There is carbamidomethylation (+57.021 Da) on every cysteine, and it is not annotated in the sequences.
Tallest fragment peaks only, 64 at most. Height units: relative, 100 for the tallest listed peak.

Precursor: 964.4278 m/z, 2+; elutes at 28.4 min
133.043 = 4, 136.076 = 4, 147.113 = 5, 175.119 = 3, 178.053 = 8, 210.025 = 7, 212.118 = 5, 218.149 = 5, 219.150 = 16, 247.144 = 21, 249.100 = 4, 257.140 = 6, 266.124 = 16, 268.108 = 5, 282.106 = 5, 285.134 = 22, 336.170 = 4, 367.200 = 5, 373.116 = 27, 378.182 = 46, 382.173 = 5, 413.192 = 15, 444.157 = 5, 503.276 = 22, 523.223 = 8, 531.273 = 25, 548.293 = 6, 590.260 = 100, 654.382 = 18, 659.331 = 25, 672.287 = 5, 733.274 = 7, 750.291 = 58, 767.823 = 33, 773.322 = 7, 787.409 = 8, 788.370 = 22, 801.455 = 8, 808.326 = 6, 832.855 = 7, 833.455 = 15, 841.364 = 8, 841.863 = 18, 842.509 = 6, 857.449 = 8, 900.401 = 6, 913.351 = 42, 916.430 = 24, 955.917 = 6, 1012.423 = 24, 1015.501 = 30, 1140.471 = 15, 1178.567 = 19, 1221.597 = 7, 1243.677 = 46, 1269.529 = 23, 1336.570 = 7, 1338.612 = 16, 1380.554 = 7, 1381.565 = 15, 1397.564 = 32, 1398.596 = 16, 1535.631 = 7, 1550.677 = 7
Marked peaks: 133.043 -> imm(C(cam)), 136.076 -> imm(Y), 147.113 -> y1+, 218.149 -> y2+, 219.150 -> a2+, 247.144 -> b2+, 257.140 -> internal-FH-CO, 266.124 -> internal-HQ, 285.134 -> internal-FH, 373.116 -> internal-CPD, 378.182 -> y3+, 413.192 -> internal-FHQ, 444.157 -> internal-PDCA, 503.276 -> a4+, 523.223 -> internal-HQEQ, 531.273 -> b4+, 590.260 -> y5+, 659.331 -> b5+, 733.274 -> y6-NH3+, 750.291 -> y6+, 767.823 -> y12++, 788.370 -> b6+, 832.855 -> y13-NH3++, 841.364 -> y13++, 913.351 -> y7+, 916.430 -> b7+, 955.917 -> precursor-NH3++, 1012.423 -> y8+, 1015.501 -> b8+, 1140.471 -> y9+, 1178.567 -> b9+, 1269.529 -> y10+, 1338.612 -> b10+, 1380.554 -> y11-NH3+, 1397.564 -> y11+, 1550.677 -> b12+
Putative peptide: FVFHQEQVYCPDCAK [very high]
PTMs: only the fixed ones | Formula: C86H122N22O25S2 | Bonds covered: 12 of 14 | Precursor neutral mass: 1926.841 Da | Order not fixed by the main ion series: F1-V2, P11-D12

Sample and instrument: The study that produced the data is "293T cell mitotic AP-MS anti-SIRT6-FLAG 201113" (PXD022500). Organism of origin: Homo sapiens. The sample: strain: HEK293T; material: cells; treatment: paclitaxel (mitotic arrest); time: mitosis; medium: DMEM with 10% fetal bovine serum; extract: anti-FLAG immunoprecipitation, in-gel digest. Enzyme used for proteolysis: trypsin. Instrument = Q Exactive HF; fragmentation = HCD.